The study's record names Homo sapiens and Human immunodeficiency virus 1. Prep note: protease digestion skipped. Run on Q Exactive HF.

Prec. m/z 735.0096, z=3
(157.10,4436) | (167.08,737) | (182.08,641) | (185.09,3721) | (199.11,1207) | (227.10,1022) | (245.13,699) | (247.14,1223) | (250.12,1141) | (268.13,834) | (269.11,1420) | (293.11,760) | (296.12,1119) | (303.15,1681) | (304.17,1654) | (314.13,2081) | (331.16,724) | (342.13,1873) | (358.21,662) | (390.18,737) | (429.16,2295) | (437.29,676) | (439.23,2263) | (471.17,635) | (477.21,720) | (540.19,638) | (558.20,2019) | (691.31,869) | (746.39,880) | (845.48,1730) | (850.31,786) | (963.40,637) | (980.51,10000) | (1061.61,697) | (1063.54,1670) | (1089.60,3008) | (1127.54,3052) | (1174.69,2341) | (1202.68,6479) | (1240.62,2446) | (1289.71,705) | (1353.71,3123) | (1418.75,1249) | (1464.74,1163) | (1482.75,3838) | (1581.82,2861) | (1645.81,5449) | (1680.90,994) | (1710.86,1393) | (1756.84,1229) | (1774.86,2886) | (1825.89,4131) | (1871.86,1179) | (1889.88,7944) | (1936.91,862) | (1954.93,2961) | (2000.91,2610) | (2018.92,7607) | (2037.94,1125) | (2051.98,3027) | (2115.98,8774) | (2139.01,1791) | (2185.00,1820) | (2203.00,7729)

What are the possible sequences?
SPEDEYELLM[Oxidation]PHRISSHF
Estimated probability: 99%

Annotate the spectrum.
303.15: y2, 390.18: y3, 477.21: y4, 746.39: y6, 980.51: y8, 1127.54: y9, 1240.62: y10, 1353.71: y11, 1482.75: y12, 1645.81: y13, 1774.86: y14, 1889.88: y15, 2018.92: y16, 2115.98: y17, 185.09: b2, 314.13: b3, 429.16: b4, 558.20: b5, 850.31: b7, 963.40: b8, 2037.94: b17, 1063.54: y9-CH4SO, 1289.71: y11-CH4SO, 1418.75: y12-CH4SO, 1464.74: y12-H2O, 1581.82: y13-CH4SO, 1710.86: y14-CH4SO, 1756.84: y14-H2O, 1825.89: y15-CH4SO, 1871.86: y15-H2O, 1954.93: y16-CH4SO, 2000.91: y16-H2O, 2051.98: y17-CH4SO, 167.08: b2-H2O, 296.12: b3-H2O, 540.19: b5-H2O, 157.10: a2, 199.11: int PE-CO, 227.10: int PE, 293.11: int EY, 342.13: int PED, 471.17: int PEDE

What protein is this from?
Germinal center-associated signaling and motility protein (GCSAM, Q8N6F7, Homo sapiens), residues 143 to 160.